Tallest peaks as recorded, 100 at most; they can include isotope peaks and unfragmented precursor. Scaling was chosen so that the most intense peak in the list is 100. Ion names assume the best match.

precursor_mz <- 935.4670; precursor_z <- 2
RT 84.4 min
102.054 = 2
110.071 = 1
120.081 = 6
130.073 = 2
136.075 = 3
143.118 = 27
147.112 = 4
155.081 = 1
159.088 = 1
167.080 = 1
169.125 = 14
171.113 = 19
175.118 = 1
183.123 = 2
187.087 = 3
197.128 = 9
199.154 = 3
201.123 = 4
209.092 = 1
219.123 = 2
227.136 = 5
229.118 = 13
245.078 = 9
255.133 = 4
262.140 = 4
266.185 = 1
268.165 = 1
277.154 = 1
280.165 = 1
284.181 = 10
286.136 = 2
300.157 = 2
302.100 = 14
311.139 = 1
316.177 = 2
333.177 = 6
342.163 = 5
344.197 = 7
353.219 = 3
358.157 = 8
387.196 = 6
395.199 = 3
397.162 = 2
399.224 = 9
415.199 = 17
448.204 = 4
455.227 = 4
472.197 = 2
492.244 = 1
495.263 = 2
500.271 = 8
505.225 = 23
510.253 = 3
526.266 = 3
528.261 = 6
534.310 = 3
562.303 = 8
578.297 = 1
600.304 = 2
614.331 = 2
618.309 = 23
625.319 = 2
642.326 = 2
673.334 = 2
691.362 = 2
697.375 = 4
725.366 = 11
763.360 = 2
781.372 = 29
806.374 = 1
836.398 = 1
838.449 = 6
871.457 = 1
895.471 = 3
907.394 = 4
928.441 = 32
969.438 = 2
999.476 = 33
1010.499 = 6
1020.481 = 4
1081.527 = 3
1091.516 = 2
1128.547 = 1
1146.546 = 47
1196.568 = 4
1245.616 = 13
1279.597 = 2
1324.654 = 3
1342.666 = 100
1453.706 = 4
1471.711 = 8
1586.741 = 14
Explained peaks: 147.11: y1+, 262.14: y2+, 333.18: y3+, 448.20: y4+, 505.23: y5+, 618.31: y6+, 781.37: y7+, 928.44: y8+, 999.48: y9+, 1146.55: y10+, 1245.62: y11+, 1342.67: y12+, 1471.71: y13+, 1586.74: y14+, 171.11: b2+, 399.22: b4+, 528.26: b5+, 625.32: b6+, 871.46: b8+, 600.30: y6-H2O+, 763.36: y7-H2O+, 1324.65: y12-H2O+, 1453.71: y13-H2O+, 266.19: b3-H2O+, 510.25: b5-H2O+, 143.12: a2+, 500.27: a5+, 197.13: int PV, 201.12: int LD-CO, 229.12: int LD, 245.08: int DE, 277.15: int YL, 302.10: int DAD, 311.14: int FY, 344.20: int PVF, 495.26: int AFYL, 562.30: int PVFAF, 725.37: int PVFAFY, 102.05: imm E, 120.08: imm F, 136.08: imm Y
Hits: {"GLLDEPVFAFYLGDADK": 0.99}
Modified residues: none; Chemical formula: C88H128N18O27; Explained intensity: 75%; Backbone bonds with an ion: 15 of 16; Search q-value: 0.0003; Measured neutral mass: 1868.919 Da; Order not fixed by the main ion series: G1-L2
Likely also present: NTIGLAVTAGIPTPAFSTALSFYDGYR (3+), giving 175.12: y1+, 907.39: y7+, 1020.48: y8+, 1091.52: y9+, 1279.60: y11+

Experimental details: Enzymatic digestion was performed using trypsin.